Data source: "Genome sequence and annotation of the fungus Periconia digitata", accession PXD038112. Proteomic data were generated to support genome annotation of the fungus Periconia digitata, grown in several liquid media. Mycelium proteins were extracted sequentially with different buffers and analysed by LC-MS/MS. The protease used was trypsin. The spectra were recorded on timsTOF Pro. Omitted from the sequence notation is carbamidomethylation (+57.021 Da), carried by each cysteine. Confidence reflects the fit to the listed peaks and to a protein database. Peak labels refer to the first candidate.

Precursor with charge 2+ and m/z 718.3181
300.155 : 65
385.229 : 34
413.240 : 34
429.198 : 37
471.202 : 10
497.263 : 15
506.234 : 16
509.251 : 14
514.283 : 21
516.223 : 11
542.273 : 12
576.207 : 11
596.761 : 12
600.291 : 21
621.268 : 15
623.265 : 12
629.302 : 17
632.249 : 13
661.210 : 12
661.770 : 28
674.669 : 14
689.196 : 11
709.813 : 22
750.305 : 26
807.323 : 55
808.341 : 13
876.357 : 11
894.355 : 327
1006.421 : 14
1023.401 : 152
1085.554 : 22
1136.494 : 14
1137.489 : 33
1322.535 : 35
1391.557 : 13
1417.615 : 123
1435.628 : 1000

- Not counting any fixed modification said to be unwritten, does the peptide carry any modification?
  No.

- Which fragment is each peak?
  300.155 = b3, 413.240 = b4, 429.198 = int. GELE, 506.234 = y4, 514.283 = a5, 542.273 = b5, 621.268 = y5, 629.302 = b6, 661.770 = y12++, 709.813 = p-NH3++, 750.305 = y6, 807.323 = y7, 876.357 = y8-H2O, 894.355 = y8, 1023.401 = y9, 1136.494 = y10, 1322.535 = y12, 1435.628 = p

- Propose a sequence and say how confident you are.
  IGELESGEDAEMR
Confidence: 0.99
Competing matches: none close